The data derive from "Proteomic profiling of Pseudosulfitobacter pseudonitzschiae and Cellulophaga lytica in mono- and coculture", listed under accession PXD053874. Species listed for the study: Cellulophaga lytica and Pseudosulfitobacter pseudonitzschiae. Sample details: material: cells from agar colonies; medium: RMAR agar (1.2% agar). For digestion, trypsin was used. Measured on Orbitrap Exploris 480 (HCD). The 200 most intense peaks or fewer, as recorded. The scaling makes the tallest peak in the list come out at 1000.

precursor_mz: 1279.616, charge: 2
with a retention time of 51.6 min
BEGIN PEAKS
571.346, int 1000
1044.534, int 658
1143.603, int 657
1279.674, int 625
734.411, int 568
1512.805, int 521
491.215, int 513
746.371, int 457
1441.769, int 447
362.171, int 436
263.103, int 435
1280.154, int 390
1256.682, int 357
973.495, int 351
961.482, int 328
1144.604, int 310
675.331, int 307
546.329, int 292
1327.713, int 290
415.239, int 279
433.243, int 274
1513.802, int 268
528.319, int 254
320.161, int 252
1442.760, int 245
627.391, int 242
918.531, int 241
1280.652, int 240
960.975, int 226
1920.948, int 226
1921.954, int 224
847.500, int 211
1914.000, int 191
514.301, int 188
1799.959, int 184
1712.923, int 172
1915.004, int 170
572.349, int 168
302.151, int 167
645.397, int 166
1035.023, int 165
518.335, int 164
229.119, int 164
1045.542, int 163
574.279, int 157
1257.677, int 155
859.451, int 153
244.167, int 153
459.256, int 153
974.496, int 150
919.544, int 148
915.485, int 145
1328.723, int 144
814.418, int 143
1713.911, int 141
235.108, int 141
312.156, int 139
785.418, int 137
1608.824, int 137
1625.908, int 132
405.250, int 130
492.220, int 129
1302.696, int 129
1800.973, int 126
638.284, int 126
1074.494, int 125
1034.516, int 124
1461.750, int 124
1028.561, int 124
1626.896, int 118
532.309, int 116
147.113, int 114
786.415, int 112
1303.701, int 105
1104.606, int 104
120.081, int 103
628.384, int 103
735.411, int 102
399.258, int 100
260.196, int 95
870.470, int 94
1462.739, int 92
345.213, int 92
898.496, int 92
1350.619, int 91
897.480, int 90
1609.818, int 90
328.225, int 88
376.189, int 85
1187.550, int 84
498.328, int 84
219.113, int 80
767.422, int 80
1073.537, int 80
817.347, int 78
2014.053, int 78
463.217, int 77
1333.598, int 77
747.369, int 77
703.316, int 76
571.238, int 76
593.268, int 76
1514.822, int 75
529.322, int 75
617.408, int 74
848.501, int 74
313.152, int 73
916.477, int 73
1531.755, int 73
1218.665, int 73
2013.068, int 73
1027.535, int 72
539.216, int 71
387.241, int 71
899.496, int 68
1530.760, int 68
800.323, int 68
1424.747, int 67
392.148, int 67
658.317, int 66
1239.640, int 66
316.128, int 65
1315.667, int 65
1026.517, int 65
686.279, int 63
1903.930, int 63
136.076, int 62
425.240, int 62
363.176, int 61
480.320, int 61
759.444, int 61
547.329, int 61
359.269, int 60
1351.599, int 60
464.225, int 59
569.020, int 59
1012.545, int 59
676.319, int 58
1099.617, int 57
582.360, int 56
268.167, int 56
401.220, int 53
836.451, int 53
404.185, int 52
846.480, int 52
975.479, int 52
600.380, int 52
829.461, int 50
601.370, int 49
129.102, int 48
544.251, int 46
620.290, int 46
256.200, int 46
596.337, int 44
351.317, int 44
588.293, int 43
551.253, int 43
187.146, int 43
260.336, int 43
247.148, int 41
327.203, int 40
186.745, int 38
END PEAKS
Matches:
- DFVEFPSQFNENWALYPDVLK, 99%
PTMs: none; Molecular formula: C122H168N26O35; Bond coverage: 15 of 20; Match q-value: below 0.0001; Species: Cellulophaga lytica; Measured neutral mass: 2557.217 Da; Residues whose order the peaks leave open: D1-F2, P6-Q8, N10-E11, P17-D18
Marked peaks: 147.113 is y1; 260.196 is y2; 359.269 is y3; 571.346 is y5; 734.411 is y6; 847.500 is y7; 918.531 is y8; 1104.606 is y9; 1218.665 is y10; 1461.750 is y12; 1608.824 is y13; 1920.948 is y16; 960.975 is y16 2+; 1034.516 is y17 2+; 263.103 is b2; 362.171 is b3; 491.215 is b4; 638.284 is b5; 129.102 is y1-H2O; 1903.930 is y16-NH3; 235.108 is a2; 463.217 is a4; 312.156 is internal PDV; 313.152 is internal PSQ; 376.189 is internal FVE; 425.240 is internal PDVL; 120.081 is immonium F; 136.076 is immonium Y; 363.176 is b3 isotope; 492.220 is b4 isotope; 572.349 is y5 isotope; 735.411 is y6 isotope; 848.501 is y7 isotope; 961.482 is y16 2+ isotope; 1035.023 is y17 2+ isotope; 1609.818 is y13 isotope; 1921.954 is y16 isotope
Probably mixed in: FATILVNSSLANAIVANIATDNTPK, charge 2, m/z 1279.70; its peaks: 219.113 is b2; 244.167 is y2; 320.161 is b3; 345.213 is y3; 433.243 is b4; 459.256 is y4; 546.329 is b5; 645.397 is b6; 675.331 is y6; 746.371 is y7; 759.444 is b7; 859.451 is y8; 973.495 is y9; 1044.534 is y10; 1143.603 is y11; 1256.682 is y12; 1441.769 is y14; 1512.805 is y15; 1712.923 is y17; 1799.959 is y18; 1914.000 is y19; 2013.068 is y20